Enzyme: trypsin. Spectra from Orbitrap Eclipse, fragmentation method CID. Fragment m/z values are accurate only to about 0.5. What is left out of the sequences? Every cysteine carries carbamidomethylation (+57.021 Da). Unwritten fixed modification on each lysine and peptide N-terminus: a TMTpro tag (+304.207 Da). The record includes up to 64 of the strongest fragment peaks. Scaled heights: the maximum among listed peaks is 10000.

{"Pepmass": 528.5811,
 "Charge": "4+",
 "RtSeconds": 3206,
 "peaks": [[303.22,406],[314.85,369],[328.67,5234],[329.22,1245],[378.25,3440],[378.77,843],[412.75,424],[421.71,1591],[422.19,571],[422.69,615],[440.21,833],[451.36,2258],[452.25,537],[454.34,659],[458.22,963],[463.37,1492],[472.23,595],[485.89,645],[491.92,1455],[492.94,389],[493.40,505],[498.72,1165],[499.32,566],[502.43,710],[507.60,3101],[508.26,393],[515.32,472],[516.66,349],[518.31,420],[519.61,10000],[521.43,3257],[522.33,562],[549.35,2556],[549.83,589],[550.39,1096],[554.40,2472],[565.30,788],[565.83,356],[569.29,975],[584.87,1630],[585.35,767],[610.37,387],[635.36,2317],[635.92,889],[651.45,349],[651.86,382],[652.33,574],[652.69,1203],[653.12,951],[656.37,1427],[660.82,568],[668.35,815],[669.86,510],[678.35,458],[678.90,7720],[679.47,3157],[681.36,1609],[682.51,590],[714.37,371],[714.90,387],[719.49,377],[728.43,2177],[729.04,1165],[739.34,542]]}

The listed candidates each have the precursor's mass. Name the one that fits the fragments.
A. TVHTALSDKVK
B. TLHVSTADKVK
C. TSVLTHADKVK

TLHVSTADKVK, candidate B. Matched b and y fragment ions: 10 for A, 20 for B and 14 for C.

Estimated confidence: very high, 99%
Matched peaks:
m/z 328.67: b3++
m/z 378.25: a1 or b4++
m/z 421.71: b5++
m/z 451.36: y1
m/z 452.25: y1 13C
m/z 463.37: b6-H2O++
m/z 491.92: y3++
m/z 507.60: b7++
m/z 521.43: b9+++
m/z 584.87: y5++
m/z 635.36: y6++
m/z 656.37: b3
m/z 678.90: y7++
m/z 728.43: y8++